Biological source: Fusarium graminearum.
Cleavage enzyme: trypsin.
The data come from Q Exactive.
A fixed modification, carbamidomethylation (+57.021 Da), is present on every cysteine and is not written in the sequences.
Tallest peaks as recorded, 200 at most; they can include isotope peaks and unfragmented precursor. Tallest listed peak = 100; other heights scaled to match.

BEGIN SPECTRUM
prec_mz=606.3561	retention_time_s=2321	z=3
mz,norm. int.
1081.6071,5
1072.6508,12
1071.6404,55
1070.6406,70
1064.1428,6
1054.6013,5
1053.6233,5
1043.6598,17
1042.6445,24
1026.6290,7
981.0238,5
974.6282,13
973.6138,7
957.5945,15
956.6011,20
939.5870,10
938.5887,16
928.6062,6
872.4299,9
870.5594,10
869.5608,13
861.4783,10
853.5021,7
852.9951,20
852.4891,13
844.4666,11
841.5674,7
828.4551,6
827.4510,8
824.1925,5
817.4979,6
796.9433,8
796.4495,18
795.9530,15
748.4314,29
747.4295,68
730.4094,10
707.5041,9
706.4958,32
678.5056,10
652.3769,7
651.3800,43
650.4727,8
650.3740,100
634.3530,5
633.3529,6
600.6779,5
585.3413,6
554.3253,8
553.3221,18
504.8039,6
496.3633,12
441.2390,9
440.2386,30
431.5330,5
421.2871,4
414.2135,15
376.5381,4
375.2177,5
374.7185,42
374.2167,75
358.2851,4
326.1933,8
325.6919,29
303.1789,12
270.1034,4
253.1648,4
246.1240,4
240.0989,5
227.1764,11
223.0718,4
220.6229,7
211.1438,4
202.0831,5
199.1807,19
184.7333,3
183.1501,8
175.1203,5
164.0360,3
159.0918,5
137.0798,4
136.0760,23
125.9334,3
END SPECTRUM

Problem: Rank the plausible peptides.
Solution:
1. ILIRPLYSNPPIHGAR - confident

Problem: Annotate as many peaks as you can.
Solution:
y1: 175.12
y3: 303.18
y4: 440.24
y4^2+: 220.62
y5: 553.32
y6: 650.37
y6^2+: 325.69
y7: 747.43
y7^2+: 374.22
y8: 861.48
y14^2+: 795.95
y15^2+: 852.49
b2: 227.18
b4: 496.36
b6: 706.50
b7: 869.56
b8: 956.60
b9: 1070.64
y6-NH3: 633.35
y7-NH3: 730.41
b8-H2O: 938.59
b9-NH3: 1053.62
a2: 199.18
a6: 678.51
a7: 841.57
a8: 928.61
a9: 1042.64
precursor-NH3^3+: 600.68
internal-PL-CO: 183.15
internal-SN: 202.08
internal-PL: 211.14
imm(Y): 136.08
imm(Y) isotope: 137.08
y6^2+ isotope: 326.19
y7^2+ isotope: 374.72
y7^2+ 2nd isotope: 375.22
y4 isotope: 441.24
y5 isotope: 554.33
y6 isotope: 651.38
b6 isotope: 707.50
y7 isotope: 748.43
y14^2+ isotope: 796.45
y15^2+ isotope: 853.00
y15^2+ 2nd isotope: 853.50
b7 isotope: 870.56
b8-H2O isotope: 939.59
b9 isotope: 1071.64
b9 2nd isotope: 1072.65

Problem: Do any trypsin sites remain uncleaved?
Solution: None present.

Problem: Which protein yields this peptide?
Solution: Aspartate aminotransferase (FUG_LOCUS296850, A0A4U9FAG3, Gibberella zeae), residues 302 to 317.

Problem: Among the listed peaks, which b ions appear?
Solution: b2, b4, b6, b7, b8 and b9.